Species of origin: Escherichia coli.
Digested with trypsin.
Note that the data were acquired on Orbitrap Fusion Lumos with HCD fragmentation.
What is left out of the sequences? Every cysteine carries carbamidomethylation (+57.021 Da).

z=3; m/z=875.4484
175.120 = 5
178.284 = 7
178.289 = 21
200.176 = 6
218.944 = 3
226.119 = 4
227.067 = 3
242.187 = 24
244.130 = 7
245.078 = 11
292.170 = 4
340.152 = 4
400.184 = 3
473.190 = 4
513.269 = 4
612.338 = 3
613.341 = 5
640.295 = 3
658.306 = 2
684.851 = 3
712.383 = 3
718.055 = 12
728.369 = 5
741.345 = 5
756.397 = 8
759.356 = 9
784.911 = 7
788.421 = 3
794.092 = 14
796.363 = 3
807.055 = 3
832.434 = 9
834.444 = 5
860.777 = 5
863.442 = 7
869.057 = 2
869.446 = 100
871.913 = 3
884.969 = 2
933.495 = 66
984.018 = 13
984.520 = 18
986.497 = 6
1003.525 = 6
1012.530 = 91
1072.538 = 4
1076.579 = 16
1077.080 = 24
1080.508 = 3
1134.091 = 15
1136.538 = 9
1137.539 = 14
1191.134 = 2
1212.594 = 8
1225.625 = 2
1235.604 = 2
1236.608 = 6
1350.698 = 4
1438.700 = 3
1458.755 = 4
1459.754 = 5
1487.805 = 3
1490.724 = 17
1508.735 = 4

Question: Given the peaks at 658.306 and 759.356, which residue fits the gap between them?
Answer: The separation is 101.050, consistent with threonine (T) at residue mass 101.048.

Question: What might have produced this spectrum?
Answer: EDLDKGTPTVISRPESEFTAIYR
Match confidence: 0.99

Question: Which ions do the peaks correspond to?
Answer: y1+ at 175.120, b2-H2O+ at 227.067, DK internal at 244.130, b2+ at 245.078, b3-H2O+ at 340.152, b4+ at 473.190, b6-H2O+ at 640.295, b6+ at 658.306, y11++ at 684.851, y12++ at 728.369, b7-H2O+ at 741.345, y20+++ at 756.397, b7+ at 759.356, y13++ at 784.911, y21+++ at 794.092, y22+++ at 832.434, y14++ at 834.444, b16++ at 863.442, prec-H2O+++ at 869.446, y15++ at 884.969, y16++ at 933.495, y17++ at 984.018, y17++ iso1 at 984.520, y8+ at 986.497, y18-H2O++ at 1003.525, y18++ at 1012.530, y19++ at 1076.579, y19++ iso1 at 1077.080, y20++ at 1134.091, y10+ at 1212.594, y12-NH3+ at 1438.700